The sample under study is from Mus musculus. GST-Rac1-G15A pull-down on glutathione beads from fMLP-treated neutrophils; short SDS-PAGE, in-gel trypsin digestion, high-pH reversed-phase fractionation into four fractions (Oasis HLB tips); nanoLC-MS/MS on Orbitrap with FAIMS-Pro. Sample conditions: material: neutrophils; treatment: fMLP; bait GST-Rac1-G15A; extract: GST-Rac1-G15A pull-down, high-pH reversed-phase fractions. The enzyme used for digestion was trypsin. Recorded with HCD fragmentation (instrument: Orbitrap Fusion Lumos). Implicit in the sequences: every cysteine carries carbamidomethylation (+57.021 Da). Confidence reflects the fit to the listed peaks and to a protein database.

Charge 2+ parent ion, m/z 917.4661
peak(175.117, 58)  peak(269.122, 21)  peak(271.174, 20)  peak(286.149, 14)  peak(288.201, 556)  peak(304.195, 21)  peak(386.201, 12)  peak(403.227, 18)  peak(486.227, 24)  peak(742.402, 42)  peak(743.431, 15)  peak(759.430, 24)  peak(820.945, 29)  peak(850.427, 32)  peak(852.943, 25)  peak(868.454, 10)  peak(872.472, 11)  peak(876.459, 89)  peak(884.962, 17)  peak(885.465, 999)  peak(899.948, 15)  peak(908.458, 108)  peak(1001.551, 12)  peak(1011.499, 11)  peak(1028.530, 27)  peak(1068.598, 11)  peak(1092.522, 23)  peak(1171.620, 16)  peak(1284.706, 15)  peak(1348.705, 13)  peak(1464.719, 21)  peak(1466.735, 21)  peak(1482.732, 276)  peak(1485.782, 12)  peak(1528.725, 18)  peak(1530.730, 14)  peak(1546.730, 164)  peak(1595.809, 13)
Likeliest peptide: ERAEISM(diox)LEGAVLDIR, 85%
Modified residues: dioxidation on M7; Chemical formula: C76H132N22O28S; Theoretical neutral mass: 1832.9302 Da; Precursor error: -6.8 ppm; Matched intensity: 38%; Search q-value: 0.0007; Protein: Glutathione S-transferase class-mu 26 kDa isozyme (P08515); Protein positions: 88-103; Measured neutral mass: 1832.918 Da; Order taken from the database: A3-E4, I5-L8, G10-L13
Fragment annotation:
m/z 175.12: y1
m/z 288.20: y2
m/z 403.23: y3
m/z 743.43: y7
m/z 872.47: y8
m/z 1348.71: y12
m/z 852.94: y15++
m/z 286.15: b2
m/z 486.23: b4
m/z 1546.73: b14
m/z 271.17: y2-NH3
m/z 386.20: y3-NH3
m/z 269.12: b2-NH3
m/z 1528.73: b14-H2O
m/z 908.46: prec-H2O++